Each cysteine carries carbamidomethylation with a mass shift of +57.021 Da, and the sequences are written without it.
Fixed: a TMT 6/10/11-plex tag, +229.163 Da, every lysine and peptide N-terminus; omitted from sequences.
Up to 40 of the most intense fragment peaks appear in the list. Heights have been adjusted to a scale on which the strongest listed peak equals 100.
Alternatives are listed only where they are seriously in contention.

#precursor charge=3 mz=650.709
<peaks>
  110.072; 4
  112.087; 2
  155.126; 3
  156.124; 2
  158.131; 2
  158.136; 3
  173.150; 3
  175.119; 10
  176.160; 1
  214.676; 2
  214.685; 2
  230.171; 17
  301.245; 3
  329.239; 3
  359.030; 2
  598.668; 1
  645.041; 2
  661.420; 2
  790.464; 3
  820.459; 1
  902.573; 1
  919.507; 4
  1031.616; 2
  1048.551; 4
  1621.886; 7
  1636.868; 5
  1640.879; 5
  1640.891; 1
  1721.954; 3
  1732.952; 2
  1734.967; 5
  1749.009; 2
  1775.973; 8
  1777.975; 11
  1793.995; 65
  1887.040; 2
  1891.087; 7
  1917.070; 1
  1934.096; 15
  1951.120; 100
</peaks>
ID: VSKEEEEKER
Confidence: probable
Modified residues: only the fixed ones | Elemental formula: C75[13C]12H147N18[15N]3O28 | Bonds covered: 6 of 9 | Organism: Homo sapiens
Fragment assignments:
intact tag 230.171
y1 175.119
y9 1621.886
y5 919.507
y6 1048.551
b1 329.239
a1 301.245
y4 790.464
y3 661.420
precursor-NH3³⁺ 645.041
b5 1031.616
imm R-NH3 112.087
b4 902.573

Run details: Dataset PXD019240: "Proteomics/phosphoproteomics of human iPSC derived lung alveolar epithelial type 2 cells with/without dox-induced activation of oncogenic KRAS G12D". This one is from Homo sapiens. The sample: strain: iPSC line with NKX2-1 GFP and SFTPC tdTomato reporters; material: iPSC-derived alveolar epithelial type 2 cells; genotype: doxycycline-inducible KRAS G12D in AAVS1; extract: whole proteome; tmt mix: doxycycline vs vehicle. Proteins were proteolysed with trypsin. Note that the instrument was Q Exactive HF-X. Multiply charged fragments may be listed at their singly charged m/z, since the data were charge-deconvoluted.